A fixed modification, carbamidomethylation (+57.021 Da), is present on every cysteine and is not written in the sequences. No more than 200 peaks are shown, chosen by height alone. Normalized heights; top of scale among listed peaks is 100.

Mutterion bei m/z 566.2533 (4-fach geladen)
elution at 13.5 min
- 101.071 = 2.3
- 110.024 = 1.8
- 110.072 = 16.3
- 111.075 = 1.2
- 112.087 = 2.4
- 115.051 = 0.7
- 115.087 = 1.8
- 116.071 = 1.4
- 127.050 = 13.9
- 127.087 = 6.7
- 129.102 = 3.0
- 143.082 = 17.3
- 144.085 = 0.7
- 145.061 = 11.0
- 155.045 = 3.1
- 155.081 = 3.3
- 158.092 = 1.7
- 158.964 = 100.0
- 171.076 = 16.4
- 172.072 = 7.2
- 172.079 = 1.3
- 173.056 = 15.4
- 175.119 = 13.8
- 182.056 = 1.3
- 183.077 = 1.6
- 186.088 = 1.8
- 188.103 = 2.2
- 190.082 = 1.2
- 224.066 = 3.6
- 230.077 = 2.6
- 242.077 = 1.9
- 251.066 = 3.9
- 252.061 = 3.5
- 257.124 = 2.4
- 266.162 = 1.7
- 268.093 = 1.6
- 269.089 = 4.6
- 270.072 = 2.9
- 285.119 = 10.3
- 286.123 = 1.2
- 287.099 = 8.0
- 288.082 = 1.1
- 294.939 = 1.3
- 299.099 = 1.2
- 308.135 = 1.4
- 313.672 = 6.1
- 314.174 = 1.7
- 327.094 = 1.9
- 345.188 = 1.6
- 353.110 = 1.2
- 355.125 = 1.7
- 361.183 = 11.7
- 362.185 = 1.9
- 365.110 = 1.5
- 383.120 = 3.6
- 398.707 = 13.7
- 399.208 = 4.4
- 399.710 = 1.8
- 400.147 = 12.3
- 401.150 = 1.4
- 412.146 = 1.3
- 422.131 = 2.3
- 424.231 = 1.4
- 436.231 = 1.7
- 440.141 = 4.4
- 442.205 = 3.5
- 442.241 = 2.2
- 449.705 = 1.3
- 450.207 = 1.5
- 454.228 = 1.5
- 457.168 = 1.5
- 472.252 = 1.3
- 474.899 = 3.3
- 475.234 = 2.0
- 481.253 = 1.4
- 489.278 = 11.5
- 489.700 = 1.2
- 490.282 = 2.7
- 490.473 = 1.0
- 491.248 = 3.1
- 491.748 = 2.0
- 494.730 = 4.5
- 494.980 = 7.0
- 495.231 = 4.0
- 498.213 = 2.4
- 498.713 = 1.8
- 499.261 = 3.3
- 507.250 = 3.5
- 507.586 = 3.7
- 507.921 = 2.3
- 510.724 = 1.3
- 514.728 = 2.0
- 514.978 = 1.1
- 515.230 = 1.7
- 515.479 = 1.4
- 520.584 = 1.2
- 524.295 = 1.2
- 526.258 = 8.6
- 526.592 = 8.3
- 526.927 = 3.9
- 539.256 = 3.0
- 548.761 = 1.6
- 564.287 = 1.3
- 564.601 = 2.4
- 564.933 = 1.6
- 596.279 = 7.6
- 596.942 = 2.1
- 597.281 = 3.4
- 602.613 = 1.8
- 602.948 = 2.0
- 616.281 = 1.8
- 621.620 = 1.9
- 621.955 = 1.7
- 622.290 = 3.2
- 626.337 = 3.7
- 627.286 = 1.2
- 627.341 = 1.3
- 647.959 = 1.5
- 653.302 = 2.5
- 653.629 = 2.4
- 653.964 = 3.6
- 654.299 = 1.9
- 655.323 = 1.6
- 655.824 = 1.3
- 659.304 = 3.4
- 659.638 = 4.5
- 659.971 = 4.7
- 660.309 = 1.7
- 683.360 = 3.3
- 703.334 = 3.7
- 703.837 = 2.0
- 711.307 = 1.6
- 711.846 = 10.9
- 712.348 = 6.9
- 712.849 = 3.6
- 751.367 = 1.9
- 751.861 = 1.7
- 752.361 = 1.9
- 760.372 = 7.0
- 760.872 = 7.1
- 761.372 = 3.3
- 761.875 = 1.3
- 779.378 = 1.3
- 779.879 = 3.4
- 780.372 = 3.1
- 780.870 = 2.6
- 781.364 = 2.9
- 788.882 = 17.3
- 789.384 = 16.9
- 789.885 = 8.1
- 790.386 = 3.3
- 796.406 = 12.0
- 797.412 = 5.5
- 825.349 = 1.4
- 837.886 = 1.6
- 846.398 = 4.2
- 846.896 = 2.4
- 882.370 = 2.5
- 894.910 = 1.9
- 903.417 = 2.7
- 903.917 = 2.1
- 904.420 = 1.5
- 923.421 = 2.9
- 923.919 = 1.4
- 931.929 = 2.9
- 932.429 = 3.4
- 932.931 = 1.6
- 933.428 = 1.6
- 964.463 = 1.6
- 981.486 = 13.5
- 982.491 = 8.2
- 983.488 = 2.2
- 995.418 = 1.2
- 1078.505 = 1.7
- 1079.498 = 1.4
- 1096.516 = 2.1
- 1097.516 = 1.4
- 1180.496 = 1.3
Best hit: DGNP(ox)GNDGPP(ox)GRDGQP(ox)GHKGER
Match probability: 90%
Calculated monoisotopic mass: 2260.9806 Da
Precursor error: +1.6 ppm
Bond coverage: 17 of 21
Protein match: Collagen alpha-2(I) chain (COL1A2, P08123)
Peak identities: 101.071 = Q immonium, 110.072 = H immonium, 111.075 = H immonium M+1, 112.087 = R-NH3 immonium, 127.087 = internal-GP-CO, 143.082 = internal-P(ox)G-CO, 144.085 = internal-P(ox)G-CO M+1, 145.061 = a2, 155.045 = b2-H2O, 155.081 = internal-GP, 158.092 = y1-NH3, 171.076 = internal-P(ox)G, 172.072 = internal-GN, 172.079 = internal-P(ox)G M+1, 173.056 = b2, 175.119 = y1, 186.088 = internal-GQ, 230.077 = internal-ND, 266.162 = internal-HK, 269.089 = b3-H2O, 270.072 = b3-NH3, 285.119 = internal-GNP(ox), 286.123 = internal-GNP(ox) M+1, 287.099 = b3, 308.135 = internal-P(ox)GH, 313.672 = y5 2+, 314.174 = y5 2+ M+1, 361.183 = y3, 362.185 = y3 M+1, 383.120 = b4-NH3, 398.707 = y7 2+, 399.208 = y7 2+ M+1, 399.710 = y7 2+ M+2, 400.147 = b4, 401.150 = b4 M+1, 424.231 = internal-PP(ox)GR, 436.231 = internal-P(ox)GHK, 440.141 = b5-NH3, 442.205 = internal-P(ox)GRD, 454.228 = y8-NH3 2+, 457.168 = b5, 472.252 = y4-NH3, 474.899 = y13 3+, 475.234 = y13 3+ M+1, 489.278 = y4, 490.282 = y4 M+1, 491.248 = y9 2+, 491.748 = y9 2+ M+1, 494.730 = y19 4+, 494.980 = y19 4+ M+1, 495.231 = y19 4+ M+2, 507.250 = y14 3+, 507.586 = y14 3+ M+1, 507.921 = y14 3+ M+2, 526.258 = y15 3+, 526.592 = y15 3+ M+1, 526.927 = y15 3+ M+2, 539.256 = internal-PP(ox)GRD, 548.761 = y10 2+, 564.601 = y16 3+, 564.933 = y16 3+ M+1, 596.279 = internal-PP(ox)GRDG, 597.281 = internal-PP(ox)GRDG M+1, 602.613 = y17 3+, 602.948 = y17 3+ M+1, 621.620 = y18 3+, 621.955 = y18 3+ M+1, 622.290 = y18 3+ M+2, 626.337 = y5, 627.286 = internal-P(ox)GRDGQ, 627.341 = y5 M+1, 655.323 = y12 2+, 655.824 = y12 2+ M+1, 659.304 = y19 3+, 659.638 = y19 3+ M+1, 659.971 = y19 3+ M+2, 660.309 = y19 3+ M+3, 683.360 = y6, 703.334 = y13-NH3 2+, 703.837 = y13-NH3 2+ M+1, 711.846 = y13 2+, 712.348 = y13 2+ M+1, 712.849 = y13 2+ M+2, 751.367 = y14-H2O 2+, 760.372 = y14 2+, 760.872 = y14 2+ M+1, 761.372 = y14 2+ M+2, 761.875 = y14 2+ M+3, 779.378 = y7-NH3, 779.879 = y15-H2O 2+, 788.882 = y15 2+, 789.384 = y15 2+ M+1, 789.885 = y15 2+ M+2, 790.386 = y15 2+ M+3, 796.406 = y7, 797.412 = y7 M+1, 837.886 = y16-NH3 2+, 846.398 = y16 2+, 846.896 = y16 2+ M+1, 894.910 = y17-NH3 2+, 903.417 = y17 2+, 903.917 = y17 2+ M+1, 904.420 = y17 2+ M+2, 923.421 = y18-NH3 2+, 923.919 = y18-NH3 2+ M+1, 931.929 = y18 2+, 932.429 = y18 2+ M+1, 932.931 = y18 2+ M+2, 933.428 = y18 2+ M+3, 964.463 = y9-NH3, 981.486 = y9, 982.491 = y9 M+1, 983.488 = y9 M+2, 1078.505 = y10-H2O, 1096.516 = y10, 1097.516 = y10 M+1

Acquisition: Derived from Homo sapiens. Human Achilles (energy storing) and anterior tibialis (positional) tendons from middle-aged and old donors were compared. Interfascicular matrix and fascicle regions were laser-captured separately for proteomics to test whether Achilles IFM is specialised and changes with ageing. Laser capture microdissection of IFM or fascicle from 8 µm longitudinal sections, in-solution tryptic digestion, nanoLC (Ultimate 3000) on Q Exactive Orbitrap MS/MS. The sample: material: anterior tibialis tendon; extract: fascicle (laser capture). Protease: trypsin. Spectra from Q Exactive.